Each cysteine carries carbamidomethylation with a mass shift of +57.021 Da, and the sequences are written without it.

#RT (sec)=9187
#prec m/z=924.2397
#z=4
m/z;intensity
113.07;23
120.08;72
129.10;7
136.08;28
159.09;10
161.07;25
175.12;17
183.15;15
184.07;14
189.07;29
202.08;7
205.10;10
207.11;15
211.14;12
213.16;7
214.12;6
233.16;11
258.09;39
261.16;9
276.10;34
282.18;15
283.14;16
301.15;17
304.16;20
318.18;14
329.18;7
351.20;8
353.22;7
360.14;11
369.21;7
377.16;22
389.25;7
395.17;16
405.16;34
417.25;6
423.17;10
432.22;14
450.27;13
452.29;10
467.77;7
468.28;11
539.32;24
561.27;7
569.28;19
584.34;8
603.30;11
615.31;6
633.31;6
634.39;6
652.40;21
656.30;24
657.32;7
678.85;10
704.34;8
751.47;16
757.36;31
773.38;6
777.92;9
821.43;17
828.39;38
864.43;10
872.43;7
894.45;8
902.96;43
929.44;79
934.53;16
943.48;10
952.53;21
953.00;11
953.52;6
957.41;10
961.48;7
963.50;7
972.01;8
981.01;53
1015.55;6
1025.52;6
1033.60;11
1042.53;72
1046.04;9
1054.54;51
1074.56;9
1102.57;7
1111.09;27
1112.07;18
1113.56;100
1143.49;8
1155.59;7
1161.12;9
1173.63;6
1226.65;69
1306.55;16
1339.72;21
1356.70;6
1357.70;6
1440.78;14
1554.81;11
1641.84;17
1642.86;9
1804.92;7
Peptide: GMSFPIASVALVNSVLFGVYSNTLLALTATSHQER
Confidence in the match: 99%
Modified residues: none | Bonds covered: 27 of 34 | Precursor neutral mass: 3692.930 Da
Peak labels: 1113.56 (y10), 929.44 (y8), 120.08 (immonium F), 1042.53 (y9), 1226.65 (y11), 981.01 (y18 2+), 1054.54 (y19 2+), 902.96 (y16 2+), 258.09 (b3-H2O), 828.39 (y7), 276.10 (b3), 405.16 (b4-H2O), 757.36 (y6), 189.07 (b2), 136.08 (immonium Y), 1111.09 (y20 2+), 161.07 (a2), 539.32 (PIASVA internal), 656.30 (y5), 1339.72 (y12), 304.16 (y2), 569.28 (y4), 301.15 (VNS internal), 821.43 (y15 2+), 1641.84 (y15), 175.12 (y1), 395.17 (a4), 283.14 (VNS-H2O internal), 183.15 (PI-CO internal), 282.18 (PIA internal), 184.07 (NS-H2O internal), 1440.78 (y13), 432.22 (y3), 318.18 (LFG internal), 211.14 (PI internal), 1554.81 (y14), 233.16 (LF-CO internal), 943.48 (b10-H2O), 205.10 (FG internal), 423.17 (b4), 1074.56 (b11), 1046.04 (y19-NH3 2+), 777.92 (y14 2+), 261.16 (LF internal), 704.34 (b7), 894.45 (y16-NH3 2+), 972.01 (y18-H2O 2+), 213.16 (LV internal), 961.48 (b10), 329.18 (NTL internal), 369.21 (PIAS internal), 1804.92 (y16), 202.08 (NS internal), 1102.57 (y20-NH3 2+), 872.43 (b9-H2O), 1173.63 (b12), 214.12 (VN internal), 417.25 (VLFG internal), 1357.70 (b14-NH3), 1356.70 (b14-H2O), 633.31 (b6)

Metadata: The sample was taken from Mus musculus. Sample conditions: genotype: wild type; material: kidney; extract: integral membrane fraction (carbonate-extracted); time: adult. Proteins were subjected to digestion with trypsin.